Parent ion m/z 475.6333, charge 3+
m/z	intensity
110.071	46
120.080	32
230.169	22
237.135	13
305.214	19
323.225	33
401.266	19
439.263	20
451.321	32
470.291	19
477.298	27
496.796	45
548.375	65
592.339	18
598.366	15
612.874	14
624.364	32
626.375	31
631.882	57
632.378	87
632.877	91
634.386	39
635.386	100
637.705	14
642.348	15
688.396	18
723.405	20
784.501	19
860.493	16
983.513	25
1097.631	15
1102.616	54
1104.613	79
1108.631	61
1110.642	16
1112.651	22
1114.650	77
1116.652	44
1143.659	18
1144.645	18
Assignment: [TMTpro]-ATFPRPK[TMTpro] (confidence 95%)
Mods: a TMTpro tag on the N-terminus and a TMTpro tag on K7
Matched intensity: 20%
Bonds covered: 4 of 6
Species: Homo sapiens
Measured neutral mass: 1423.878 Da
Residues whose order the peaks leave open: A1-T2, P4-R5
Matched peaks:
110.071	46	none
120.080	32	imm. F
230.169	22	none
237.135	13	none
305.214	19	intact tag
323.225	33	none
401.266	19	y(4)^2+
439.263	20	b(5)^2+
451.321	32	y(1)
470.291	19	none
477.298	27	b(2)
496.796	45	none
548.375	65	y(2)
592.339	18	none
598.366	15	none
612.874	14	none
624.364	32	b(3)
626.375	31	none
631.882	57	none
632.378	87	none
632.877	91	none
634.386	39	none
635.386	100	none
637.705	14	none
642.348	15	none
688.396	18	none
723.405	20	none
784.501	19	y(4)-NH3
860.493	16	b(5)-NH3
983.513	25	none
1097.631	15	none
1102.616	54	none
1104.613	79	none
1108.631	61	none
1110.642	16	none
1112.651	22	none
1114.650	77	none
1116.652	44	none
1143.659	18	none
1144.645	18	none

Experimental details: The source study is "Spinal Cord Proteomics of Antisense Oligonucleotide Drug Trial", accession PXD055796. This one is from Homo sapiens. Sample conditions: run type: fraction series; material: spinal cord tissue; extract: high-pH reversed-phase peptide fraction; fraction: 28. The proteins were cleaved with trypsin. Fragmentation was carried out by HCD, with Orbitrap Astral as the instrument.